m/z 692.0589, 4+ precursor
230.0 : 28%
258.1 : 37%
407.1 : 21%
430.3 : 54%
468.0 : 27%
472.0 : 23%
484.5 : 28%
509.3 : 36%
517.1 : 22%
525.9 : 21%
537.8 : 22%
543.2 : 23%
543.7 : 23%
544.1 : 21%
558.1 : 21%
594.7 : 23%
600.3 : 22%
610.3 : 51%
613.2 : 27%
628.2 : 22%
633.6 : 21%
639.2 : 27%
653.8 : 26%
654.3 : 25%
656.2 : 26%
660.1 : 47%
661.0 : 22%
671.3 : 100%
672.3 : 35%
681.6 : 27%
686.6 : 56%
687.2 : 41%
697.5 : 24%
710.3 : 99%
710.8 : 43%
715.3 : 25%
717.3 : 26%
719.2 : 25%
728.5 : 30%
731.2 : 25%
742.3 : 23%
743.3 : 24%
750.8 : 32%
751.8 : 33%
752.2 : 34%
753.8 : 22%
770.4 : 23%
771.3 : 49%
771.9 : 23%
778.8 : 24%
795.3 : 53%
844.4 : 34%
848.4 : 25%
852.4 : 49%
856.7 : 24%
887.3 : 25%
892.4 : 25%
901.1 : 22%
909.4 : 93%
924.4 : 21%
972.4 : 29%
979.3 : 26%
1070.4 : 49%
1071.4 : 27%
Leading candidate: ADREAQVGNNTSNNSHPSDFDFQSK
Probability: 90%
Other candidates: none found
Modified residues: none; Mass error: -0.3 ppm; Share of listed intensity explained: 20%; Stretches of unproven order: A1-E4, G8-H16, P17-D19, F20-D21, F22-K25
Fragment assignments:
230.0 : 28% "unassigned"
258.1 : 37% "unassigned"
407.1 : 21% "unassigned"
430.3 : 54% "unassigned"
468.0 : 27% "unassigned"
472.0 : 23% "b4"
484.5 : 28% "unassigned"
509.3 : 36% "y4"
517.1 : 22% "unassigned"
525.9 : 21% "unassigned"
537.8 : 22% "unassigned"
543.2 : 23% "b5"
543.7 : 23% "unassigned"
544.1 : 21% "unassigned"
558.1 : 21% "unassigned"
594.7 : 23% "unassigned"
600.3 : 22% "unassigned"
610.3 : 51% "unassigned"
613.2 : 27% "unassigned"
628.2 : 22% "unassigned"
633.6 : 21% "unassigned"
639.2 : 27% "unassigned"
653.8 : 26% "unassigned"
654.3 : 25% "b6-NH3"
656.2 : 26% "unassigned"
660.1 : 47% "unassigned"
661.0 : 22% "unassigned"
671.3 : 100% "b6"
672.3 : 35% "b6 isotope"
681.6 : 27% "unassigned"
686.6 : 56% "unassigned"
687.2 : 41% "unassigned"
697.5 : 24% "unassigned"
710.3 : 99% "unassigned"
710.8 : 43% "unassigned"
715.3 : 25% "unassigned"
717.3 : 26% "unassigned"
719.2 : 25% "unassigned"
728.5 : 30% "unassigned"
731.2 : 25% "unassigned"
742.3 : 23% "unassigned"
743.3 : 24% "unassigned"
750.8 : 32% "unassigned"
751.8 : 33% "unassigned"
752.2 : 34% "unassigned"
753.8 : 22% "unassigned"
770.4 : 23% "b7"
771.3 : 49% "y6"
771.9 : 23% "unassigned"
778.8 : 24% "unassigned"
795.3 : 53% "unassigned"
844.4 : 34% "unassigned"
848.4 : 25% "b16 2+"
852.4 : 49% "unassigned"
856.7 : 24% "unassigned"
887.3 : 25% "unassigned"
892.4 : 25% "unassigned"
901.1 : 22% "unassigned"
909.4 : 93% "unassigned"
924.4 : 21% "b9-NH3"
972.4 : 29% "unassigned"
979.3 : 26% "unassigned"
1070.4 : 49% "y9"
1071.4 : 27% "unassigned"

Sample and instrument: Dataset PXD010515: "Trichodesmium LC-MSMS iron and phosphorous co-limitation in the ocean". The sample derives from Trichodesmium erythraeum IMS101. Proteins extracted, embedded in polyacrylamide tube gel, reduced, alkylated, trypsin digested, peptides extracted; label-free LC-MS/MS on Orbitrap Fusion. Recorded for this sample: strain: IMS101. Digestion enzyme: trypsin. Source instrument: Orbitrap Fusion. Expect fragment mass errors of up to 0.5 m/z.